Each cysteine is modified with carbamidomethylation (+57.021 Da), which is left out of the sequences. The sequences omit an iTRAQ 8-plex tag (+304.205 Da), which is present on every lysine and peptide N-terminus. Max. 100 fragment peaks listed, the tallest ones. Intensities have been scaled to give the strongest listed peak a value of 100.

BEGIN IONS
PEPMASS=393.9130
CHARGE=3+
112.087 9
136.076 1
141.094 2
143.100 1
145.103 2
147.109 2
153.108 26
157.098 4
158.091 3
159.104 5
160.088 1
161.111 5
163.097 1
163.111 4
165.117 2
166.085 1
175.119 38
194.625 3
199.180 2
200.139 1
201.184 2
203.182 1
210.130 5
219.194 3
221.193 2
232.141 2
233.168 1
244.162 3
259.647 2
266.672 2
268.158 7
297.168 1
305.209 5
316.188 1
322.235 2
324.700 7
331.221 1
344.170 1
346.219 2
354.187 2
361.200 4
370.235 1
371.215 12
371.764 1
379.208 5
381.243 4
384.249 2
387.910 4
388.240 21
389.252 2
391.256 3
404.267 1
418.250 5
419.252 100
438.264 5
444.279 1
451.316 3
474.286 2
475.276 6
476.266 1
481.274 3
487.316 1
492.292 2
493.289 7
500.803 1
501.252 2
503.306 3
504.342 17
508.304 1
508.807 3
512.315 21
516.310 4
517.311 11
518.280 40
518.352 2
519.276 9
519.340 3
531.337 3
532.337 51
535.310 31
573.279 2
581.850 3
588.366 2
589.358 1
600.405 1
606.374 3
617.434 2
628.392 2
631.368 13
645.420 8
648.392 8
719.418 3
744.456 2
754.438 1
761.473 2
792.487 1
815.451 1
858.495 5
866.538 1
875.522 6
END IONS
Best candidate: NLLFGRR - very strong, 99%
Theoretical neutral mass: 1178.7191 Da; Matched intensity: 63%; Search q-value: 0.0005; From protein: Thioredoxin domain-containing protein (PTTT1_LOCUS31363, A0A8J9X6G0); Location: 224-230; Organism: Phaeodactylum tricornutum; Precursor neutral mass: 1178.717 Da; Residues the ladder does not order: none
Marked peaks: y1 = 175.119, y2 = 331.221, y3 = 388.240, y3^2 = 194.625, y4 = 535.310, y4^2 = 268.158, y5 = 648.392, y5^2 = 324.700, y6 = 761.473, y6^2 = 381.243, b1 = 419.252, b2 = 532.337, b3 = 645.420, b4 = 792.487, b6^2 = 503.306, y1-NH3 = 158.091, y3-NH3 = 371.215, y4-NH3 = 518.280, y4-NH3^2 = 259.647, y5-NH3 = 631.368, y5-NH3^2 = 316.188, y6-NH3 = 744.456, b3-NH3 = 628.392, a1 = 391.256, a2 = 504.342, a3 = 617.434, prec-H2O^3 = 387.910, internal FGR = 361.200, Imm-R-NH3 = 112.087, whole tag = 305.209

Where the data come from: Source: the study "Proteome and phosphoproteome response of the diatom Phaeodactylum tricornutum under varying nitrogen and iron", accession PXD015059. Biological source: Phaeodactylum tricornutum. Conditions of this sample: material: cells. Digestion protease: trypsin. Analysis was carried out on LTQ Orbitrap Velos.